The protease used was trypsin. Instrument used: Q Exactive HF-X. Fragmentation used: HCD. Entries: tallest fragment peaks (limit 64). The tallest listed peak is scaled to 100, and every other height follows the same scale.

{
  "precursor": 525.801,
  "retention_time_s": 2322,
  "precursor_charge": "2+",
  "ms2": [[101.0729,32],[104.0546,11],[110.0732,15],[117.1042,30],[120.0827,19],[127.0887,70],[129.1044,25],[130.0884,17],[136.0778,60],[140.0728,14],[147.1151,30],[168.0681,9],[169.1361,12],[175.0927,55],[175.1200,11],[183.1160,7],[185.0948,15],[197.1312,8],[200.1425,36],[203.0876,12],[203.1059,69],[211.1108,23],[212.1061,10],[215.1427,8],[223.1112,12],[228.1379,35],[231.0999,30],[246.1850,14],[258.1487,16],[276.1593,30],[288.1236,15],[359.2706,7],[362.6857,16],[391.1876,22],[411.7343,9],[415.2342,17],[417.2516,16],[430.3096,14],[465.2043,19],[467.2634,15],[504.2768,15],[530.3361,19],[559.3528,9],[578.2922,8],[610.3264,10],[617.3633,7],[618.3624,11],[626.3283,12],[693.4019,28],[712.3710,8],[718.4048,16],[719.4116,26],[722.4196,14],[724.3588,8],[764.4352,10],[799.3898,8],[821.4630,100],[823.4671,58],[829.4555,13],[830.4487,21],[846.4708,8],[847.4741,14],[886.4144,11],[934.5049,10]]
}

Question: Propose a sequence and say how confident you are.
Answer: VQTYEAIVK
Confidence: almost certain

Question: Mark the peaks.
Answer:
- 101.0729: imm Q
- 129.1044: y1-H2O
- 130.0884: y1-NH3
- 136.0778: imm Y
- 147.1151: y1
- 200.1425: a2
- 211.1108: b2-NH3
- 228.1379: b2
- 246.1850: y2
- 359.2706: y3
- 430.3096: y4
- 465.2043: int. TYEA
- 467.2634: y8-H2O^2+
- 559.3528: y5
- 722.4196: y6
- 823.4671: y7
- 934.5049: y8-NH3

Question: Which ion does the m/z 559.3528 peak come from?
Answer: m/z: 559.3528 | Ion: y5 | Description: the last 5 residues (EAIVK), charge 1+

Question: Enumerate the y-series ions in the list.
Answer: y1, y2, y3, y4, y5, y6 and y7.

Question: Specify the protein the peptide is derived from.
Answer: DNA-directed RNA polymerase subunit beta (rpoB, A0A1D2JV75, Brochothrix thermosphacta), residues 1105 to 1113.